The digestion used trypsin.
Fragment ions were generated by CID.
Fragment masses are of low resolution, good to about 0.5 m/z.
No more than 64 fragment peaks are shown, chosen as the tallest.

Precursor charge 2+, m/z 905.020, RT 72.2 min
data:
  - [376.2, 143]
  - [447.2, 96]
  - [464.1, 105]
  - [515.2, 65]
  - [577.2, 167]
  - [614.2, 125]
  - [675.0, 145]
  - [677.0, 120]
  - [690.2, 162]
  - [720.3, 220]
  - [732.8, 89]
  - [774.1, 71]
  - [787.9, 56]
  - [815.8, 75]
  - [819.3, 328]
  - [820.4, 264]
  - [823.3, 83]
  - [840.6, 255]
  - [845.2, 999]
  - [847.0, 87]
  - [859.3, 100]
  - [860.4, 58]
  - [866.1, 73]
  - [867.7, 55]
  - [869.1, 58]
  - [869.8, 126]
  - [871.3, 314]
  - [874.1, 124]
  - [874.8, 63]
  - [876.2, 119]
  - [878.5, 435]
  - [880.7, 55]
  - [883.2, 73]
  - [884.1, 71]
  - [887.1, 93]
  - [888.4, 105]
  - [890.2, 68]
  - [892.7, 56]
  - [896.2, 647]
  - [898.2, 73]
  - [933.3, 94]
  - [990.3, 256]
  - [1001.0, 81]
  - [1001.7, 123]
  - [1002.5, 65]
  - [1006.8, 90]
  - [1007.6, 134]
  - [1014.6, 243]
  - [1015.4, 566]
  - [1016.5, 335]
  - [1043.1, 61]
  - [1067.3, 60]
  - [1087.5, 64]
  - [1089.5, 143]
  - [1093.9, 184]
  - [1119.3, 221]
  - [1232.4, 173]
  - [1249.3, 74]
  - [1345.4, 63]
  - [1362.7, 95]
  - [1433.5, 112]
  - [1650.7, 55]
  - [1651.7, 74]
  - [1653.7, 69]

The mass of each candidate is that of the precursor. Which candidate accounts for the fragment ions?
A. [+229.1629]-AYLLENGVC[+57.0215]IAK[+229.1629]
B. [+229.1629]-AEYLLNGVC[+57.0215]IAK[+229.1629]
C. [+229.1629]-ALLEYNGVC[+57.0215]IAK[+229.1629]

Answer: A
b and y ions that find a matching peak: 17 for A, 12 for B and 12 for C.

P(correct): 99%
Fragment annotation: y1 at 376.2 | y2 at 447.2 | y4 at 720.3 | y6 at 876.2 | b2 at 464.1 | b3 at 577.2 | b4 at 690.2 | b6 at 933.3 | b8 at 1089.5 | b9 at 1249.3 | b10 at 1362.7 | b11 at 1433.5 | y6-NH3 at 859.3 | y5 or b5 at 819.3 | y7 or b7 at 990.3 | b9-NH3 or y9 at 1232.4 | precursor-H2O^2 at 896.2 | y6-NH3 M+1 at 860.4